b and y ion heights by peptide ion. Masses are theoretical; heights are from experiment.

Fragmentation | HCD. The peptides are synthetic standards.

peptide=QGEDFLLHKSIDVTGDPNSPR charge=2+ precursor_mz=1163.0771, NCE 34
175.119  4 y1
272.172  6 y2
359.204  2 y3
430.157  2 b4
570.299  100 y5
690.309  2 b6
693.355  2 y13^2
742.348  2 y7
761.884  5 y14^2
818.426  2 y15^2
843.396  4 y8
940.452  5 b8
942.464  12 y9
948.502  4 y17^2
1006.016  2 y18^2
1057.491  8 y10
1068.547  2 b9
1155.579  4 b10
1170.575  4 y11
1257.607  19 y12
1385.702  14 y13
1522.761  13 y14
1635.845  5 y15
1755.855  3 b16

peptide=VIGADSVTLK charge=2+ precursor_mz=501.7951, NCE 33
147.113  15 y1
213.160  16 b2
260.197  7 y2
270.181  4 b3
361.245  22 y3
452.261  2 y9^2
460.313  4 y4
547.345  11 y5
662.372  8 y6
733.409  6 y7
790.430  100 y8
903.515  10 y9

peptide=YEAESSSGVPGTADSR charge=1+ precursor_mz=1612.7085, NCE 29
175.119  4 y1
262.151  100 y2
377.178  3 y3
703.337  11 y7
802.405  2 y8
859.427  3 y9
910.379  4 b9
946.459  2 y10
1033.491  2 y11
1120.523  13 y12
1320.603  18 y14
1351.565  3 b14

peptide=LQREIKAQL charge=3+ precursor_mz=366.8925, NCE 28
132.102  35 y1
199.629  4 b3^2
242.150  18 b2
260.160  5 y2
264.150  5 b4^2
320.692  2 b5^2
331.198  4 y3
384.740  5 b6^2
398.251  11 b3
420.259  24 b7^2
429.264  27 y7^2
459.293  9 y4
484.288  27 b8^2
493.293  100 y8^2
527.294  44 b4
572.377  2 y5
640.378  36 b5
768.473  9 b6
839.510  4 b7

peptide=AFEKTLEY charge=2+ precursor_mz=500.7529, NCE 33
182.081  100 y1
219.113  30 b2
311.124  6 y2
348.155  7 b3
424.208  2 y3
465.234  2 y7^2
476.250  7 b4
525.255  2 y4
577.298  11 b5
653.350  13 y5
690.382  8 b6
782.393  25 y6
819.425  7 b7
929.461  3 y7

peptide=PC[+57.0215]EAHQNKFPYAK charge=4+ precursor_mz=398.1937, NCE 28
147.113  15 y1
218.150  33 y2
239.637  36 y4^2
258.091  11 b2
298.118  10 b5^2
313.171  4 y5^2
371.503  29 b9^3
378.201  1 y9^3
381.213  30 y3
387.133  12 b3
401.880  2 y10^3
403.854  5 b10^3
419.169  11 b7^2
434.240  2 y7^2
458.170  12 b4
478.266  100 y4
483.217  28 b8^2
498.238  10 y12^3
556.751  11 b9^2
566.799  2 y9^2
595.229  9 b5
602.317  4 y10^2
625.334  8 y5
666.838  1 y11^2
723.288  4 b6
837.331  5 b7

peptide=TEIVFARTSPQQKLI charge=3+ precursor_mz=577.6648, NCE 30
132.102  3 y1
231.098  100 b2
245.186  6 y2
344.182  23 b3
363.729  3 y6^2
373.281  8 y3
443.250  3 b4
501.340  2 y4
535.819  1 y9^2
571.338  9 y10^2
644.872  41 y11^2
694.406  56 y12^2
726.451  6 y6
750.948  60 y13^2
800.446  2 b14^2
815.470  6 y14^2
1005.536  1 b9

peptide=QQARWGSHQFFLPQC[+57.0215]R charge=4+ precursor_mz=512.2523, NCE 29
175.119  7 y1
280.634  29 y4^2
335.150  4 y2
360.509  2 b9^3
409.532  2 b10^3
463.208  22 y3
476.231  12 b8^2
540.260  20 b9^2
560.261  100 y4
597.295  5 y14^3
613.794  26 b10^2
673.345  18 y5
687.329  18 b11^2
820.413  11 y6
951.454  2 b8
967.482  5 y7

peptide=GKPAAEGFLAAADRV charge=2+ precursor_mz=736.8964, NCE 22
186.124  12 b2
274.187  2 y2
354.214  2 b4
389.214  1 y3
425.251  4 b5
460.251  2 y4
531.289  4 y5
554.293  6 b6
602.326  5 y6
611.315  1 b7
644.338  100 y13^2
678.357  24 b14^2
708.386  2 y14^2
715.410  4 y7
758.383  2 b8
862.478  3 y8
871.467  3 b9
919.500  9 y9
942.504  2 b10
1013.541  1 b11
1048.542  5 y10
1119.579  5 y11
1190.616  1 y12
1199.605  1 b13
1287.669  13 y13

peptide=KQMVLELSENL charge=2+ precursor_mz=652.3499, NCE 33
132.102  51 y1
246.145  96 y2
257.161  15 b2
300.681  2 b5^2
365.202  10 b6^2
375.187  7 y3
388.201  24 b3
421.744  3 b7^2
462.219  8 y4
465.260  9 b8^2
487.270  59 b4
575.304  5 y5
600.354  59 b5
704.346  3 y6
729.396  100 b6
817.430  4 y7
842.480  69 b7
929.512  26 b8
1058.555  24 b9
1172.598  10 b10

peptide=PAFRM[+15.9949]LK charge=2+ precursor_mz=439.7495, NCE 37
147.113  100 y1
169.097  91 b2
236.637  18 b4^2
260.197  14 y2
310.155  23 b5^2
316.166  9 b3
391.223  18 y6^2
407.232  9 y3
472.267  32 b4
563.333  9 y4
619.302  18 b5
710.402  45 y5
781.439  73 y6